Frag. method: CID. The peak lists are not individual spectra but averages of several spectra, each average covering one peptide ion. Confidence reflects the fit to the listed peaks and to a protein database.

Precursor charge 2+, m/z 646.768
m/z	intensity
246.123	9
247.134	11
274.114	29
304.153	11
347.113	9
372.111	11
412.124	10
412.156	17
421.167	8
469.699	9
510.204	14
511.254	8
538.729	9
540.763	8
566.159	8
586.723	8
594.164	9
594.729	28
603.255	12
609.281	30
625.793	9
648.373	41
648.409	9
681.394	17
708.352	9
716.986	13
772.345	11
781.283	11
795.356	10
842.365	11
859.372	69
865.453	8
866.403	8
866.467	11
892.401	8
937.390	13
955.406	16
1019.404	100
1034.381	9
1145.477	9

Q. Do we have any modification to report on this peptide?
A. Yes, it bears carbamidomethylation on C3 and oxidation on M7.

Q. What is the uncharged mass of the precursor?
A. Neutral mass = 2 × (m/z − 1.00728) = 1291.521 Da.

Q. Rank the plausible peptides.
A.
  SWC[Carbamidomethyl]SYSM[Oxidation]EVK (0.99)

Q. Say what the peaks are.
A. 246.123 (a2), 274.114 (b2), 347.113 (internal WC[Carbamidomethyl]), 510.204 (y8++), 594.729 (y9-NH3++), 609.281 (y5), 708.352 (y6-CH4SO), 772.345 (y6), 859.372 (y7), 955.406 (y8-CH4SO), 1019.404 (y8)